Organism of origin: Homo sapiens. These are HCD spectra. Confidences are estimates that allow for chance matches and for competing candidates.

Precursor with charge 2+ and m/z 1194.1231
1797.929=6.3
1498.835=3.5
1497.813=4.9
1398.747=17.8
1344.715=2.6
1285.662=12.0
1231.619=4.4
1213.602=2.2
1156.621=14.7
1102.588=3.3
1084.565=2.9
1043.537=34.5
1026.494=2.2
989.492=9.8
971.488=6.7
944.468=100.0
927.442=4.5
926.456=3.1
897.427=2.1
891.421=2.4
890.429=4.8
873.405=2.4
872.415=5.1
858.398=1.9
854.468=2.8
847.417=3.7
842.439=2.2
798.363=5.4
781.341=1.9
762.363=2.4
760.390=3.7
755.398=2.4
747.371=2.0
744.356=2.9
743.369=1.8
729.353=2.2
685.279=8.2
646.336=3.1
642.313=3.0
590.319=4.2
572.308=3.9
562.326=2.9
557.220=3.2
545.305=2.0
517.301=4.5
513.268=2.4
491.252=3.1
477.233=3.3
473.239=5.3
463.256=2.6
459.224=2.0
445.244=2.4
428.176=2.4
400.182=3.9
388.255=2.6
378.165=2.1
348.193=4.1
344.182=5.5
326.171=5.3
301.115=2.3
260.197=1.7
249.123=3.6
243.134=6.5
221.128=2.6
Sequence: LETFVGDQVLEIVPSNEEQIK, almost certain, 98%
Calculated mass: 2386.2268 Da
Precursor error: +2.0 ppm
Intensity explained: 88%
Species: Homo sapiens
Precursor neutral mass: 2386.232 Da
Peak assignments: int(TF-CO) at 221.128, b2 at 243.134, int(TF) at 249.123, y2 at 260.197, int(GDQ) at 301.115, b3-H2O at 326.171, b3 at 344.182, int(TFV) at 348.193, int(ETF) at 378.165, y3 at 388.255, int(VGDQ) at 400.182, int(PSNE) at 428.176, a4 at 463.256, b4-H2O at 473.239, int(ETFV) at 477.233, b4 at 491.252, y4 at 517.301, int(PSNEE) at 557.220, a5 at 562.326, b5-H2O at 572.308, b5 at 590.319, y5 at 646.336, int(PSNEEQ) at 685.279, b7-H2O at 744.356, y6 at 760.390, b7 at 762.363, y7 at 847.417, b8-H2O at 872.415, b8-NH3 at 873.405, b8 at 890.429, y8-H2O at 926.456, y8-NH3 at 927.442, y8 at 944.468, b9-H2O at 971.488, b9 at 989.492, y9 at 1043.537, b10-H2O at 1084.565, b10 at 1102.588, y10 at 1156.621, b11-H2O at 1213.602, b11 at 1231.619, y11 at 1285.662, b12 at 1344.715, y12 at 1398.747, y13 at 1497.813, y16 at 1797.929